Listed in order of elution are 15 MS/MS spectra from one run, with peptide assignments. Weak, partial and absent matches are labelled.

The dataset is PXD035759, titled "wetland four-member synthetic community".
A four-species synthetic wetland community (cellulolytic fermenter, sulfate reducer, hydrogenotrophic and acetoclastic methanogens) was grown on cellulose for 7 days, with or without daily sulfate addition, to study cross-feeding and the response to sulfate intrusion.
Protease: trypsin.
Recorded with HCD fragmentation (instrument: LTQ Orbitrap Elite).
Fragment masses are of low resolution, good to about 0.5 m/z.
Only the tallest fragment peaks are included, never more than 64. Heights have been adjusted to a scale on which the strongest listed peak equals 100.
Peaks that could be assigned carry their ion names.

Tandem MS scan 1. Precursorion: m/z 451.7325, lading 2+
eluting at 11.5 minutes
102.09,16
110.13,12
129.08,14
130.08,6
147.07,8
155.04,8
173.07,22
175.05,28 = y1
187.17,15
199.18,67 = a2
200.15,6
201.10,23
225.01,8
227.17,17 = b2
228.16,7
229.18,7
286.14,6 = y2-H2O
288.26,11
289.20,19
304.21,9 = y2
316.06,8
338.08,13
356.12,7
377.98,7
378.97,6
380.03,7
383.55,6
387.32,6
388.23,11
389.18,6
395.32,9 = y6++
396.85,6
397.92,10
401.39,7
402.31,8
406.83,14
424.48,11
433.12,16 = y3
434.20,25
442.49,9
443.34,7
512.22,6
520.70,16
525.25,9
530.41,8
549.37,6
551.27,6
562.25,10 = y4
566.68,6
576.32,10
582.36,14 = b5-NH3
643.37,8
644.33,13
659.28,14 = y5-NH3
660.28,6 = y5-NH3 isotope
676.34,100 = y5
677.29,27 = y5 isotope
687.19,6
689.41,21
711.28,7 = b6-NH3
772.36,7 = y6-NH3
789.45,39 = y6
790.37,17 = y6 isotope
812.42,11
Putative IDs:
1) ILNEEER [95%]

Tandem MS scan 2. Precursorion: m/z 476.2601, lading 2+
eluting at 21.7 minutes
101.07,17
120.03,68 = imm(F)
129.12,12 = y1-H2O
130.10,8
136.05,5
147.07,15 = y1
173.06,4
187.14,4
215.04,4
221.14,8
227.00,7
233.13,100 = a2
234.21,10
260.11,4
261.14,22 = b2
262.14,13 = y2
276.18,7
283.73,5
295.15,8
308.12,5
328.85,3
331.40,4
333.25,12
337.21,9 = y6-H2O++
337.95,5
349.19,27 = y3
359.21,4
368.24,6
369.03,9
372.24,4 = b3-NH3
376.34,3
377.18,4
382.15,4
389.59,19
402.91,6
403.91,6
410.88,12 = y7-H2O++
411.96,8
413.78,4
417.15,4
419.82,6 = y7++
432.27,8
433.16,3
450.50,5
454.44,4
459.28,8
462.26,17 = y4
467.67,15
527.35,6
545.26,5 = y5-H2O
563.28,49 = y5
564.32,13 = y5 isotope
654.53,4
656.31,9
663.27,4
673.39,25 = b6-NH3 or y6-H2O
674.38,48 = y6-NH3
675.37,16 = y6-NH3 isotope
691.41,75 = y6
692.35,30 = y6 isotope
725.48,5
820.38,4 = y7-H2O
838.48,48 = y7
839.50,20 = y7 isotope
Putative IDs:
1) LFQTLSDK [99%]

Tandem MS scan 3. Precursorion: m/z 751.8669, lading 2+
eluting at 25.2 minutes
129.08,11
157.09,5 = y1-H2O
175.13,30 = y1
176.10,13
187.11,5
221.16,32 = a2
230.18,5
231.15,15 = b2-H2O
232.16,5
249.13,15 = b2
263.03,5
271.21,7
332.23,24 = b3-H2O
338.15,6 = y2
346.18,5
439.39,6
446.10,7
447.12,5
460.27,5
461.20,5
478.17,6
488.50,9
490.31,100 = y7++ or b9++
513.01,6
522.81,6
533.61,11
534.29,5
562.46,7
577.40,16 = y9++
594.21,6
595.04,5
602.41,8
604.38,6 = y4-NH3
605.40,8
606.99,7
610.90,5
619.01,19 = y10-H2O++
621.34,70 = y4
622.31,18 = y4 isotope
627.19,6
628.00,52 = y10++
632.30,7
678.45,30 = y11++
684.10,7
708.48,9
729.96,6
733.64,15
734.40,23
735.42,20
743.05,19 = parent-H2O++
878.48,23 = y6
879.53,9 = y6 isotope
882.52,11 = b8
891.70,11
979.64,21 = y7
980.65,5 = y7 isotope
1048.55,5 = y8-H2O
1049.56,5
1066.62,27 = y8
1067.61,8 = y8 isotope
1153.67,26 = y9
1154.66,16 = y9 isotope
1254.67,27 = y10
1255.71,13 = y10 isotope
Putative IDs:
1) FTTSSTKEPWYR [99%]

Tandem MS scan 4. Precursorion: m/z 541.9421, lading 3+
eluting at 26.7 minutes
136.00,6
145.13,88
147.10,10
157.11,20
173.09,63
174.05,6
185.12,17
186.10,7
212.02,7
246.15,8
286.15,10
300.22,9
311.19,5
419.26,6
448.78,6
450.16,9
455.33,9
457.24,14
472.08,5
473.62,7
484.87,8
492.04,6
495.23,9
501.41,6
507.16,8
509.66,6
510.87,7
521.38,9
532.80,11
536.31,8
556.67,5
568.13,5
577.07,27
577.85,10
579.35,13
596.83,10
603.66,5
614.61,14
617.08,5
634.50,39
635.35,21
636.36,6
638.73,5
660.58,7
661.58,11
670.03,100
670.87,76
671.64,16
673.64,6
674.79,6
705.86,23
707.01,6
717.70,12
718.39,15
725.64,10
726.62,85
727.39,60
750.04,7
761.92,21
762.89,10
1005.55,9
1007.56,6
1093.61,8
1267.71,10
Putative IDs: none found

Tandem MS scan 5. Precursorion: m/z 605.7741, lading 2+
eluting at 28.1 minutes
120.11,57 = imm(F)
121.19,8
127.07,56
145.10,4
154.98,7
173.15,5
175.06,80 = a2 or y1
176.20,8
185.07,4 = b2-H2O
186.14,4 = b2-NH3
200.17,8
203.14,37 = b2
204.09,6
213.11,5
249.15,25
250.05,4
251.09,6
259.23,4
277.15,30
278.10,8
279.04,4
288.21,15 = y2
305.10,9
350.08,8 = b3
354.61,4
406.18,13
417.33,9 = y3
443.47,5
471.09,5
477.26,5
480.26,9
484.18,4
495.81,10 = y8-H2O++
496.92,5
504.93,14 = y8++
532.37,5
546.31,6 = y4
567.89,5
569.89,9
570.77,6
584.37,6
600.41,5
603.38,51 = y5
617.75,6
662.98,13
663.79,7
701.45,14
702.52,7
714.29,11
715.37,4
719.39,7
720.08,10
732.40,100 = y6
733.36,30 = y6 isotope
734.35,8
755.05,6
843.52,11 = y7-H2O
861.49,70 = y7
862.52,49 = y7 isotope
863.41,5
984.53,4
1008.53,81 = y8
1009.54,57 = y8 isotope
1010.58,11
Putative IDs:
1) AMFEEGEELR [99%]

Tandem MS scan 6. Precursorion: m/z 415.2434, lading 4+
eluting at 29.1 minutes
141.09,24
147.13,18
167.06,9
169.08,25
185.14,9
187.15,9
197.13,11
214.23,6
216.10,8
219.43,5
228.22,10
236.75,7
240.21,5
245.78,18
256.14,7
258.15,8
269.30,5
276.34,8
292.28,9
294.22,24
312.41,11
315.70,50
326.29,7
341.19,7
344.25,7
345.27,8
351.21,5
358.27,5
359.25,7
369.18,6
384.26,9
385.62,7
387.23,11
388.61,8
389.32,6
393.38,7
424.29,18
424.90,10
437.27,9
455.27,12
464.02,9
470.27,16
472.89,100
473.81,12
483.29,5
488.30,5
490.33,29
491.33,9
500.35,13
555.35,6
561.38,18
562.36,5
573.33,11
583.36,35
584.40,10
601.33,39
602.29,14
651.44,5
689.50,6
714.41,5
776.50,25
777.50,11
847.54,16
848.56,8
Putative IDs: no peptide assigned

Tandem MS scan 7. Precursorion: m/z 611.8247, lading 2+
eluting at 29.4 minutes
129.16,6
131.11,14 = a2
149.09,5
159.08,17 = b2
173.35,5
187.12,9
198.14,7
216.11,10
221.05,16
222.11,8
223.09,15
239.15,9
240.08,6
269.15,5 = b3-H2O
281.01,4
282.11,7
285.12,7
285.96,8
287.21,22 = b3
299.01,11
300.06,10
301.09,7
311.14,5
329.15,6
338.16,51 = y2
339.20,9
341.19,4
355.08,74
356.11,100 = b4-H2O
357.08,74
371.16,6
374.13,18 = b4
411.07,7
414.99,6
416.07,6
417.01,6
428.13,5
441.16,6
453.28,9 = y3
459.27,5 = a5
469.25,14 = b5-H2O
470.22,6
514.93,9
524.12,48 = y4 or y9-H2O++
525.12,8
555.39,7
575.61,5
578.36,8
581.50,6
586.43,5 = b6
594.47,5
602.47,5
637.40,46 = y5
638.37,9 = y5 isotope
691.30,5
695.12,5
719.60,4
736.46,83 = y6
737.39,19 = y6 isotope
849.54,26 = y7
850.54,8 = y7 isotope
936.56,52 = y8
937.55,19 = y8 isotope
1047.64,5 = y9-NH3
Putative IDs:
1) SAQSIVLADYR [99%]

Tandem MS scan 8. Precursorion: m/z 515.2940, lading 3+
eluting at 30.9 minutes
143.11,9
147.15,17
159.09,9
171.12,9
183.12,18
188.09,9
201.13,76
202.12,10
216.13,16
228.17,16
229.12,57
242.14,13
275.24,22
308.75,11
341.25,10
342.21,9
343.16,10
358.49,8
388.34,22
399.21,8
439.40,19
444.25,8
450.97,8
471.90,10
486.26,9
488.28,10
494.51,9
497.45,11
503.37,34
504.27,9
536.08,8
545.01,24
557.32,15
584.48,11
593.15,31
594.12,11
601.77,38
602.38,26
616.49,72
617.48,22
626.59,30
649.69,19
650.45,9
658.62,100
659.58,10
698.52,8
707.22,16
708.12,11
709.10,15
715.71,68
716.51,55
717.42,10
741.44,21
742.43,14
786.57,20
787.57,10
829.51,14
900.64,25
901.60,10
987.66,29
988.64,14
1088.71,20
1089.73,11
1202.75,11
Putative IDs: unidentified

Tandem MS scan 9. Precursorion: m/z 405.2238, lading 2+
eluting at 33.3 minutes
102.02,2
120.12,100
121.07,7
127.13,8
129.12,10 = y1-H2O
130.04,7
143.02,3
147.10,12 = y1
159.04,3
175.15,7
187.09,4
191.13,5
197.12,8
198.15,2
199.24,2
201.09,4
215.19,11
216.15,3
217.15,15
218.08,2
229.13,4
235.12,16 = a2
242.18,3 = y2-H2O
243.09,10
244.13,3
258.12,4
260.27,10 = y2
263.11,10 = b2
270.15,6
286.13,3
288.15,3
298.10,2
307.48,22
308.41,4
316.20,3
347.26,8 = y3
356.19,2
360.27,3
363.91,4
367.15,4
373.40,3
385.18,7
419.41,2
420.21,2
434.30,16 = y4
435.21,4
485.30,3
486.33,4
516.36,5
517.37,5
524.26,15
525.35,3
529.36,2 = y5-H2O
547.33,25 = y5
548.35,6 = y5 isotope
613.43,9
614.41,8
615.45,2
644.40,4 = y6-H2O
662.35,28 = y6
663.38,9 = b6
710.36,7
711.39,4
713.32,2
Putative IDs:
1) FDLSSLK [95%]

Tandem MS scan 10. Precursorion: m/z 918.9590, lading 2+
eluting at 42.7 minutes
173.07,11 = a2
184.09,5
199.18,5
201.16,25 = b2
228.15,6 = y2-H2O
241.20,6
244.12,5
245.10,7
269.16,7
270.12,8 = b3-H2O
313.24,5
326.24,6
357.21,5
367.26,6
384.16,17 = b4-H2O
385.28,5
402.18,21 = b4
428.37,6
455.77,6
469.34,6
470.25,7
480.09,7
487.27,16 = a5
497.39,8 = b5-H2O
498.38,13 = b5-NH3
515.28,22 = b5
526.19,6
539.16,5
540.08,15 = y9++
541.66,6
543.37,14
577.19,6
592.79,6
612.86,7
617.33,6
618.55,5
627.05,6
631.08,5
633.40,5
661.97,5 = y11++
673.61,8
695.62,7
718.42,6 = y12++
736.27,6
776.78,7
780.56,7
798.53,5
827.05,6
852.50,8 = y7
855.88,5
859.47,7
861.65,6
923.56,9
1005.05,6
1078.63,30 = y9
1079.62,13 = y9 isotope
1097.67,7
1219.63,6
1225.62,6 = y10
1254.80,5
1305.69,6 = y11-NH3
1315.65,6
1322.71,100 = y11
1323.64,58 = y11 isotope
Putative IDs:
1) SLSNIPFPETENYVAR [90%]

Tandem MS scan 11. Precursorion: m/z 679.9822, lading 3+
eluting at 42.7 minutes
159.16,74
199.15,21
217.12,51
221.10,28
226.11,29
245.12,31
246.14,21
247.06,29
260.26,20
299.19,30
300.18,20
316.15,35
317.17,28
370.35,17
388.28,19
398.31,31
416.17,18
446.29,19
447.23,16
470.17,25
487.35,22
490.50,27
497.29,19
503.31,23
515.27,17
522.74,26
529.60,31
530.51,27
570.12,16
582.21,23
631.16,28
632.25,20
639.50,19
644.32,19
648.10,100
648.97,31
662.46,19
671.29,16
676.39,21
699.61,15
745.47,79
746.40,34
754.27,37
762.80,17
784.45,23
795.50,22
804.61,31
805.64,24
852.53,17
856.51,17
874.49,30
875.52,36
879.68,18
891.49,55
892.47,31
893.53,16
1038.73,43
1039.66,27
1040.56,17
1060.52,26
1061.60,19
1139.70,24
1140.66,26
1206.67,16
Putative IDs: no peptide assigned

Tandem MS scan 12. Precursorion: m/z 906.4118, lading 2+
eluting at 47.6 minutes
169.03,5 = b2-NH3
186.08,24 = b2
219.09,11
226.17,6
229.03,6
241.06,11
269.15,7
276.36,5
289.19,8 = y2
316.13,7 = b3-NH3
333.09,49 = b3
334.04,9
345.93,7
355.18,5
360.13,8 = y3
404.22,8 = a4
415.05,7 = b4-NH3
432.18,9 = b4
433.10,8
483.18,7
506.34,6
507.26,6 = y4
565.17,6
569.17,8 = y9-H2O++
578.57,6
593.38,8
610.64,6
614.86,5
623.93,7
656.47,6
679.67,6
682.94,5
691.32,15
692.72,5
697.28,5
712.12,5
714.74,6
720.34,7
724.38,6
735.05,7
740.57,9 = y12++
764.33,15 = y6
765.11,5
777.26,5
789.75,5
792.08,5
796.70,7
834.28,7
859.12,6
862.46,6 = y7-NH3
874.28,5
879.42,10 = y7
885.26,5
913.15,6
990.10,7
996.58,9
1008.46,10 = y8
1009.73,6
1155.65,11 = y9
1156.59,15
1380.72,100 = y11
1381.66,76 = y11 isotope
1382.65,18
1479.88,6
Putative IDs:
1) GQM[Oxidation]VPQFEDWAFANR [99%]

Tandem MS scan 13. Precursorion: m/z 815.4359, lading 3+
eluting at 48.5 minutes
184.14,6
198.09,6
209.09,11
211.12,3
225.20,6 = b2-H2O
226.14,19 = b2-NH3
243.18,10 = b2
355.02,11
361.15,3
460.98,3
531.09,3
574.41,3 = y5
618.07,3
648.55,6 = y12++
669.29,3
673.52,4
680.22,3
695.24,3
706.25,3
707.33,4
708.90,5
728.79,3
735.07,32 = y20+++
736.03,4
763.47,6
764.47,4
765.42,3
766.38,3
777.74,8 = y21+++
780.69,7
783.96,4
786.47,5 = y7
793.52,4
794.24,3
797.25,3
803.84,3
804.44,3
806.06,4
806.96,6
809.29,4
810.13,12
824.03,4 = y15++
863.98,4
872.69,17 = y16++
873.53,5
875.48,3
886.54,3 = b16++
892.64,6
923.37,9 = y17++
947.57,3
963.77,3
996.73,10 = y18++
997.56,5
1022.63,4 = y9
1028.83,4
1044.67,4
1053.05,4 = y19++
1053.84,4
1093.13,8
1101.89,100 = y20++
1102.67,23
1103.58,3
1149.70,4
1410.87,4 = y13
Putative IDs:
1) NKPIFTPHVDTGDHVIVLNAEK [99%]

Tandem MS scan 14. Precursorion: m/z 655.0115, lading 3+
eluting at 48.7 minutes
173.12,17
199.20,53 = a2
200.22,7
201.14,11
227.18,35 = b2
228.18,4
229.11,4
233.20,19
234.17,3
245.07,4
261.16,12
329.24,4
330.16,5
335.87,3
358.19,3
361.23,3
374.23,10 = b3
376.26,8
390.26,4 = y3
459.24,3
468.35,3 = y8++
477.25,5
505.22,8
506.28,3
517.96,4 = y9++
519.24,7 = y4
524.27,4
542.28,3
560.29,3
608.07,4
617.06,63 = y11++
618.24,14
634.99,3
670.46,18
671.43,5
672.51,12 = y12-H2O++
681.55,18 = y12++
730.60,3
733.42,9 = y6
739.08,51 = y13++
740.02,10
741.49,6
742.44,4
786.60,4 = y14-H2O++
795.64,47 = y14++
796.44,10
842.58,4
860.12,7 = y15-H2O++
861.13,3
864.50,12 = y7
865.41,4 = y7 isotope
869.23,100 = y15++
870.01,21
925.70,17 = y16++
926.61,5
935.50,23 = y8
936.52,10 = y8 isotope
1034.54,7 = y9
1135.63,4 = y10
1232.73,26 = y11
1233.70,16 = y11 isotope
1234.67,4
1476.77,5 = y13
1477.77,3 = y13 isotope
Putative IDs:
1) ILFLDEPTVAMDVESRK [99%]

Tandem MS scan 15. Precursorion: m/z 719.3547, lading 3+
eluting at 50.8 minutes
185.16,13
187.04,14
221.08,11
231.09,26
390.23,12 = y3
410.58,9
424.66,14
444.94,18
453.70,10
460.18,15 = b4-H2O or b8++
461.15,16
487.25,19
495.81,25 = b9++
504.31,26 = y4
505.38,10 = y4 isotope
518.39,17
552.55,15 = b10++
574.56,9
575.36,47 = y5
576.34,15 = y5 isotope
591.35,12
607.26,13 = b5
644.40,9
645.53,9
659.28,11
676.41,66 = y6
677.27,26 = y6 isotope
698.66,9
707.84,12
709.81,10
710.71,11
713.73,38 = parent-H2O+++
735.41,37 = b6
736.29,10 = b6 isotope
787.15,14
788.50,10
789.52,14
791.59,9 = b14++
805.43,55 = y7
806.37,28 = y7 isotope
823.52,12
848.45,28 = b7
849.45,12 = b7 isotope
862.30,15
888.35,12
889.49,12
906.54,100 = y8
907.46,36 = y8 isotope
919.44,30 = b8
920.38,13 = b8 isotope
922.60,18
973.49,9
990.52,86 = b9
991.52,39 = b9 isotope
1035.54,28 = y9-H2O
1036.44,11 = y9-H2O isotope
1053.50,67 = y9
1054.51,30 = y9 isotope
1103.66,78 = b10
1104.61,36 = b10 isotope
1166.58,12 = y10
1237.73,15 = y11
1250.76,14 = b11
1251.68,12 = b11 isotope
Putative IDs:
1) KEGYEQIAALFTETANNEK [99%]